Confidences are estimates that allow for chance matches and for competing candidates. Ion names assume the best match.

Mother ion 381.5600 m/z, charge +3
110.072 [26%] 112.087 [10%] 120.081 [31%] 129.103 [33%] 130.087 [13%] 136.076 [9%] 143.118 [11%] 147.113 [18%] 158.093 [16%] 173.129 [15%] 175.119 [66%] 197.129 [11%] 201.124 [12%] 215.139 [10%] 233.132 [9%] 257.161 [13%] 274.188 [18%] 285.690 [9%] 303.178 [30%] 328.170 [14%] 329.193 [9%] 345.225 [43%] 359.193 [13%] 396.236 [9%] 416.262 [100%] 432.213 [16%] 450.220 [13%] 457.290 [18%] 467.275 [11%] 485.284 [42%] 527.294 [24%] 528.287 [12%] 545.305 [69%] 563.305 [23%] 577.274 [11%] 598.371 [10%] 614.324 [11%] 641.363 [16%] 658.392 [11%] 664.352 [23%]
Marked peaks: y1 +R 175.119 | y2 +V 274.188 | y3 +A 345.225 | y4 +A 416.262 | y5 +E 545.305 | y6 +L 658.392 | b4 485.284 | b5 +L 598.371 | y1-NH3 158.093 | y2-NH3 257.161 | y5-H2O 527.294 | y6-NH3 641.363 | b4-H2O 467.275 | a4 457.290 | imm(R-NH3) 112.087
Candidates, best first:
1) RKAELEAAVR, 99%
Elemental formula: C48H87N17O15
Calculated monoisotopic mass: 1141.6568 Da
Precursor error: +1.2 ppm
Matched intensity: 54%
Cleavages seen: 6 of 9
From protein: Putative RNA polymerase II subunit B1 CTD phosphatase RPAP2 (RPAP2, Q8IXW5)
Residues: 40-49
Protein's organism: Homo sapiens
Order not fixed by the main ion series: R1-E4

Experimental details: Origin (species): Homo sapiens. The sample: strain: HEK293T; material: cells; method: Q Exactive, data-dependent MS/MS. The digestion used trypsin. Which fragmentation method? HCD.